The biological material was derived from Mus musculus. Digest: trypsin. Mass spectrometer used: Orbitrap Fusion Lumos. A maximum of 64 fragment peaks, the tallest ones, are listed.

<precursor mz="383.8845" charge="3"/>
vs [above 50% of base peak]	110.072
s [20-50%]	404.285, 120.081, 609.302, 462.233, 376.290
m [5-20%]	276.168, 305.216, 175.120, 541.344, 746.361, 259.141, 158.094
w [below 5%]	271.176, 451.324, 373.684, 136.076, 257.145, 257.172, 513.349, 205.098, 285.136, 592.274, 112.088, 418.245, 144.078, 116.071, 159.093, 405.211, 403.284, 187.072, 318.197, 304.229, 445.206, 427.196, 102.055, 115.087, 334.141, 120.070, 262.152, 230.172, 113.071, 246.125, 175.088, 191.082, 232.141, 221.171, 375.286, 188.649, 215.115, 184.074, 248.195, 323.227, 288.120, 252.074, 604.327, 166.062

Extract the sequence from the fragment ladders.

Precursor m/z 383.8845 at 3+ works out to 1148.632 Da neutral mass.

y series, C-terminal end first, starting from the mass of water plus a proton (19.018):
y1 175.120: +156.102 = R
y2 276.168: +101.048 = T
y3 405.211: +129.043 = E
y4 462.233: +57.022 = G
y5 609.302: +147.069 = F
y6 746.361: +137.059 = H
Intact peptide (MH+) less the final y ion: 403.28 = V with the terminal +304.21

The b ladder begins at 1.007 (a proton) and is read from the N-terminus:
b1 404.285: +403.278 = V with the terminal +304.21
b2 541.344: +137.059 = H

With a calculated mass of 1148.626 Da, (+304.21)-VHFGETR is the matched peptide.

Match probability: 99%
Explained peaks: Imm-H at 110.072, b1 at 404.285, Imm-F at 120.081, y5 at 609.302, y4 at 462.233, a1 at 376.290, y2 at 276.168, whole tag at 305.216, y1 at 175.120, b2 at 541.344, y6 at 746.361, y2-NH3 at 259.141, y1-NH3 at 158.094, b2^2+ at 271.176, y6^2+ at 373.684, a2 at 513.349, FG internal at 205.098, HF internal at 285.136, y5-NH3 at 592.274, Imm-R-NH3 at 112.088, y3 at 405.211, GE internal at 187.072, y4-NH3 at 445.206, Imm-E at 102.055, FGE internal at 334.141, GET internal at 288.120